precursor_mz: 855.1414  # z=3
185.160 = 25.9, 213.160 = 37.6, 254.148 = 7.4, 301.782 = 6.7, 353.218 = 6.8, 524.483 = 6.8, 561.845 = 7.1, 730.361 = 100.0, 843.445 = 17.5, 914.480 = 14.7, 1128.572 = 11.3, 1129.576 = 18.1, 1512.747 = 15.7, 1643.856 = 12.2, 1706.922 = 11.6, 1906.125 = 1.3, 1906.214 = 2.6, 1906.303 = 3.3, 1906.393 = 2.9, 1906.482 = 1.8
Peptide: LVLSAGPLGLMQAALDVALPYAHSR
Est. probability: 60%
Labelled peaks:
730.361 → y6
213.160 → b2
843.445 → y7
914.480 → y8
1128.572 → y10

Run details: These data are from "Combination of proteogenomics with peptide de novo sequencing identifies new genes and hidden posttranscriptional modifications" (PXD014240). Source species: Sordaria macrospora. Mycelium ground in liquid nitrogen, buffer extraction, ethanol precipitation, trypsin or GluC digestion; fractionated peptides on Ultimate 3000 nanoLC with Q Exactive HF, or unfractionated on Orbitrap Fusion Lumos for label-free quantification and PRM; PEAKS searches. Recorded for this sample: strain: R19027 (wild type); genotype: wild type; genome: PRJNA391581; material: mycelium; time: 7 days; medium: BMM liquid medium; method: trypsin digestion, pH 8. The enzyme used for digestion was trypsin.